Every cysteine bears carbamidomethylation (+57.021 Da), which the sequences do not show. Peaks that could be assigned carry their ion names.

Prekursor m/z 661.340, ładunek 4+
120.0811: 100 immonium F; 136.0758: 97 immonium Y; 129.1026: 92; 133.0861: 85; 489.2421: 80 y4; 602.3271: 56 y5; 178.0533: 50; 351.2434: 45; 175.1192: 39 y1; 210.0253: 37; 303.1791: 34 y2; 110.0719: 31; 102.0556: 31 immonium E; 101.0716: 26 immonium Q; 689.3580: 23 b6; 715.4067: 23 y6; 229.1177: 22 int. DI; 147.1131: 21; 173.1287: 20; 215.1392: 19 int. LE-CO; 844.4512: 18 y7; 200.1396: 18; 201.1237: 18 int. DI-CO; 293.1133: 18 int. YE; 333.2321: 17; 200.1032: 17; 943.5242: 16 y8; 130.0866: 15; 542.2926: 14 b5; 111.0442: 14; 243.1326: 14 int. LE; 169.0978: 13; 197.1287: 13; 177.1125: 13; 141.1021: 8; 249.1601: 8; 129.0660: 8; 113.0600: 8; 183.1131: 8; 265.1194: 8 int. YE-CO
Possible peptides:
1. NKDIAFLEAQ[Deamidated]IYEYVEILGEQR, moderate
2. NKDIAFLEAQIYEYVEILGEQR at M+1, very weak
Organism: Homo sapiens
Measured neutral mass: 2641.331 Da

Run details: organism=Homo sapiens. Conditions of this sample: material: peripheral blood mononuclear cells; treatment: inflammatory stimulation; extract: nuclear proteins; method: Q Exactive LC-MS/MS. Digested with trypsin. Ions fragmented via HCD.